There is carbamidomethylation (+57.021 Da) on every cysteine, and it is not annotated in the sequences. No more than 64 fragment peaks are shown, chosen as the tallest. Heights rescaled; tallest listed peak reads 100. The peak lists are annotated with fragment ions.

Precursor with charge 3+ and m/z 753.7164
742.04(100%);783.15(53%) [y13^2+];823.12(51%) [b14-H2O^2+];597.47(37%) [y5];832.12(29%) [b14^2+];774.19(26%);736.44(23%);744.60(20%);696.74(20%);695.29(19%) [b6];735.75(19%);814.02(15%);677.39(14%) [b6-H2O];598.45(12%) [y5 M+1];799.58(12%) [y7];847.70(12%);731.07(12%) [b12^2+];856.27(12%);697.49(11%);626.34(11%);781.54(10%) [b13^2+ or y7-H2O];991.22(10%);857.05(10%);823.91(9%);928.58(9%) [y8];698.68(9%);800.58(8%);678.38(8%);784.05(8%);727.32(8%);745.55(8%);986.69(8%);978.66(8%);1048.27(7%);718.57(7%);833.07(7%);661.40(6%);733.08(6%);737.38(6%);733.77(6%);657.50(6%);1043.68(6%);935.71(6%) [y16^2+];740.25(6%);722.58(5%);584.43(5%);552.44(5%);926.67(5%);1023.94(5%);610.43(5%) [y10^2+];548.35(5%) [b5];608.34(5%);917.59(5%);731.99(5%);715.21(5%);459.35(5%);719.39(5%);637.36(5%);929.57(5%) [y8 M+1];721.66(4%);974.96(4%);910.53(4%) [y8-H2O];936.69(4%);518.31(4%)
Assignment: FLEGTFPTM(ox)YQETTPIVIR (very likely, 90%)
Elemental formula: C104H159N23O31S; Calculated monoisotopic mass: 2258.1293 Da; Backbone bonds with an ion: 7 of 18; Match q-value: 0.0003; Source protein: Uncharacterized protein (A0A8W8IAR9); Organism: Magallana gigas; Measured neutral mass: 2258.127 Da; Residues whose order the peaks leave open: F1-E3, G4-T5, P7-M9, Y10-Q11, P15-R19

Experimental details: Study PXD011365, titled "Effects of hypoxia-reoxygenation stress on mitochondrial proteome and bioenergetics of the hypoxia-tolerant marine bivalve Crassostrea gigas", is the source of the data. The origin of the sample is Magallana gigas. The digesting enzyme was trypsin. Fragmentation was done with CID. Expect fragment mass errors of up to 0.5 m/z.